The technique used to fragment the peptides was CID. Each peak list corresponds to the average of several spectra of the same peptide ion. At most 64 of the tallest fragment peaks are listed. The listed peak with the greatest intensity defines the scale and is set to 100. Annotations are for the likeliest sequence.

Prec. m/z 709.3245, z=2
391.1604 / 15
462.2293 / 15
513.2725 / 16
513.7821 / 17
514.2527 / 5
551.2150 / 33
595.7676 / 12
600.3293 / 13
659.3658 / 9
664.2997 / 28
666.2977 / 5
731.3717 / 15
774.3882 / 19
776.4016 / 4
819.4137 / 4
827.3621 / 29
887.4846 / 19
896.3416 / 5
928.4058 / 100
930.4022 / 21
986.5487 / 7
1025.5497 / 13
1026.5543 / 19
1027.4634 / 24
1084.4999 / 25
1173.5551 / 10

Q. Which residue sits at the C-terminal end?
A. R = arginine.

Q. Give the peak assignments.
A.
551.2150	y4
664.2997	y5 +L
827.3621	y6 +Y
928.4058	y7 +T
514.2527	y8(2+) +V
1084.4999	y9 +G
391.1604	b4
1027.4634	b9

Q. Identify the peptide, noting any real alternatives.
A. GEFGVTYLC[+57.0215]TDR
Confidence in the match: 0.99
Alternative assignments: none in contention

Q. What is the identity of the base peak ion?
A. At m/z 928.4058: y7, corresponding to the last 7 residues (TYLCTDR), charge 1+.